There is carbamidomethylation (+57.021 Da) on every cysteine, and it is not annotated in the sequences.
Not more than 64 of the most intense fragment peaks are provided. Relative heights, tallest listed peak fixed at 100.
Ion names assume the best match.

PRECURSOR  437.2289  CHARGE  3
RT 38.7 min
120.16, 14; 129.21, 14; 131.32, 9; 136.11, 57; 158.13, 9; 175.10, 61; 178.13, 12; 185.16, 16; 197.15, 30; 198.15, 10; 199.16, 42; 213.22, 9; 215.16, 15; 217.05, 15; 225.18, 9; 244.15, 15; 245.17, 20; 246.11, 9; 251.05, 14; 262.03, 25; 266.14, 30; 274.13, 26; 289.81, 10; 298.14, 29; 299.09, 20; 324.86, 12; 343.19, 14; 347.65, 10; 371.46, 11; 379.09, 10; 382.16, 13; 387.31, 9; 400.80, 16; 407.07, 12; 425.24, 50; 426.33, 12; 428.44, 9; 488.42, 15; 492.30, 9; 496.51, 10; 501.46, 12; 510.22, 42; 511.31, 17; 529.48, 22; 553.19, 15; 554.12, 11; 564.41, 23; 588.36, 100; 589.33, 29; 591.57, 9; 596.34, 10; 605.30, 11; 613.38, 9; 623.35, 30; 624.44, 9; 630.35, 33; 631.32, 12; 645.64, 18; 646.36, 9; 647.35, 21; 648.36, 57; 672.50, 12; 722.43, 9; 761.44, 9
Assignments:
175.10  y1+ +R
425.24  y3+ +YS
588.36  y4+ +Y
400.80  y6++ +LV
245.17  b2+ +MI
382.16  b3+ +H
510.22  b4+ +Q
623.35  b5+ +L
722.43  b6+ +V
158.13  y1-NH3+
244.15  y2-H2O+
605.30  b5-H2O+
136.11  imm(Y)
426.33  y3+ iso1
511.31  b4+ iso1
589.33  y4+ iso1
624.44  b5+ iso1
Possible sequences: {"MIHQLVYYSR": "confident"}
Modifications: none; Chemical formula: C60H92N16O15S; Intensity explained: 40%; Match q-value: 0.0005

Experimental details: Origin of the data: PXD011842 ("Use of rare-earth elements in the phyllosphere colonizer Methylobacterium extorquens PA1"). Derived from Methylorubrum extorquens PA1. Sample details: strain: PA1; material: bacterial cells. The proteins were cleaved with trypsin. Note that the data were acquired on Orbitrap Fusion with HCD fragmentation. Low-resolution MS/MS; allow 0.5 m/z on fragment masses.